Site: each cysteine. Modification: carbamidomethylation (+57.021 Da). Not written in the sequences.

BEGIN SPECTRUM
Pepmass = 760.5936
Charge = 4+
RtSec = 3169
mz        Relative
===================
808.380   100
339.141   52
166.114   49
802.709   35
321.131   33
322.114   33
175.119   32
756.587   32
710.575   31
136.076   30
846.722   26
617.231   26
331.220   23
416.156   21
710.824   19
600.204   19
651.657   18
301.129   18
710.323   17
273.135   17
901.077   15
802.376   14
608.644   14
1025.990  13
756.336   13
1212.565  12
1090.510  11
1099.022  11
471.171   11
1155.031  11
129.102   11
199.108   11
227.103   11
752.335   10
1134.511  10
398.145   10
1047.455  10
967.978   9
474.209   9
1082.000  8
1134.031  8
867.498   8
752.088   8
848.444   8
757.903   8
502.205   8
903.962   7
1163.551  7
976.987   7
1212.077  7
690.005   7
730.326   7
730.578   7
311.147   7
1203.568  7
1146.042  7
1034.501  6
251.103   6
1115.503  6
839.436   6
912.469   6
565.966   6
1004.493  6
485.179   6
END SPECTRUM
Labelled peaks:
ion	m/z
y(1) +R	175.12
y(2) +R	331.22
y(2)++	166.11
y(13)++	912.47
y(13)+++	608.64
y(14)++ +E	976.99
y(14)+++	651.66
y(15)++ +D	1034.50
y(15)+++	690.01
y(16)++ +E	1099.02
y(17)++ +E	1163.55
y(18)++ +P	1212.08
y(18)+++	808.38
y(19)+++ +D	846.72
y(20)+++ +Y	901.08
y(21)++++ +H	710.32
b(3) +SNH	339.14
b(4) +Y	502.21
b(5) +D	617.23
y(11)-NH3++	757.90
y(12)-NH3++	839.44
y(14)-H2O++	967.98
y(15)-NH3++	1025.99
y(16)-NH3++	1090.51
y(17)-NH3++	1155.03
b(3)-H2O	321.13
b(3)-NH3	322.11
b(4)-NH3	485.18
b(5)-NH3	600.20
a(3)	311.15
a(4)	474.21
prec-NH3++++	756.34
int(PE-CO)	199.11
int(PE)	227.10
int(SY)	251.10
int(HY-CO)	273.14
int(HY)	301.13
int(HYD)	416.16
int(DPEE)	471.17
imm. Y	136.08
y(21)++++ isotope	710.58
y(21)++++ 2nd isotope	710.82
prec-NH3++++ isotope	756.59
Proposed peptides:
1) SNHYDPEEDEEYYRKQLSYFDRR (fairly high, 90%)
Modified residues: none | Theoretical neutral mass: 3038.3431 Da | Protein match: Tight junction protein 1 (TJP1, Q07157) | Species: Homo sapiens | Order not shown by the fragments: S1-N2, E11-D21

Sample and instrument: Derived from Homo sapiens. Conditions of this sample: clinical group: histologically normal; time: fetal; material: ovary; extract: basic reversed-phase peptide fractionation; method: basic reversed-phase fractionation, LTQ Orbitrap Elite; fraction: 05. Enzyme: trypsin. Fragmentation was done with HCD.